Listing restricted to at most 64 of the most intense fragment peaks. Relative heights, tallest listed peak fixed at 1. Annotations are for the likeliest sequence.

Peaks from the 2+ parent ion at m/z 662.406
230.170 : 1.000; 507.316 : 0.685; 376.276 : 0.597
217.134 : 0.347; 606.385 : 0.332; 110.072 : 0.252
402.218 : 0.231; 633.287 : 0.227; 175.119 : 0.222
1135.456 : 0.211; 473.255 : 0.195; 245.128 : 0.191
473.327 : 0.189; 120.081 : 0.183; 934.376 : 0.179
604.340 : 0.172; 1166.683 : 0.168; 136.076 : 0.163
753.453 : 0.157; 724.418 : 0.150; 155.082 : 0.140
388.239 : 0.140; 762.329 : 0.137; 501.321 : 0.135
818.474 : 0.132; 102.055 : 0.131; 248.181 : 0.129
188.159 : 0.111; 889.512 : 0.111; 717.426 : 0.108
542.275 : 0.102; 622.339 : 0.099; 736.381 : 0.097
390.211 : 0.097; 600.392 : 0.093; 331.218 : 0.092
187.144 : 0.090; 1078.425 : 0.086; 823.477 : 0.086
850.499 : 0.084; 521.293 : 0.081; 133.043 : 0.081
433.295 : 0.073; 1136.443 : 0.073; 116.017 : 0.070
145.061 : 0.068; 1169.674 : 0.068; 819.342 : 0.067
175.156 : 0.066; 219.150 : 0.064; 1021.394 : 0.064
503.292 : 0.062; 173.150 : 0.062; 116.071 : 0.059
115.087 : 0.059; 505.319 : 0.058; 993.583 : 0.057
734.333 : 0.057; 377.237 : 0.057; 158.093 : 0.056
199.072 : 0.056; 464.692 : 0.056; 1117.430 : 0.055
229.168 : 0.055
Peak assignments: 376.276 is y1 +K(tmt), 433.295 is y2 +G, 724.418 is y5 +SGF, 823.477 is y6 +V, 993.583 is y8 +GI, 331.218 is b1 +(tmt)-T, 388.239 is b2 +G, 501.321 is b3 +I, 600.392 is b4 +V, 473.327 is a3, 120.081 is imm F, 230.170 is intact tag
Suggested sequence: (tmt)-TGIVSGFGK(tmt)
Match confidence: confident, 99%
PTMs: a TMT 6/10/11-plex tag on the N-terminus and a TMT 6/10/11-plex tag on K9; Monoisotopic mass: 1322.7964 Da; Share of listed intensity explained: 29%; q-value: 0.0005; From protein: Coagulation factor X (F10, A0ABI7Y8P5); Location: 361-369; Observed mass: 1322.797 Da; Residues whose order the peaks leave open: S5-F7

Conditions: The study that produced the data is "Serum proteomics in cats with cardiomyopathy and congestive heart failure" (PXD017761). The sample was sourced from Felis catus. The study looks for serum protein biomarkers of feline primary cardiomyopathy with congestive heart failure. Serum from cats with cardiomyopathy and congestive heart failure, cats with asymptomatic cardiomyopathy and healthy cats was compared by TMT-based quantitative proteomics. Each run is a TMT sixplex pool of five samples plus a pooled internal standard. Conditions of this sample: material: serum. enzyme=trypsin. Note that the instrument was Q Exactive.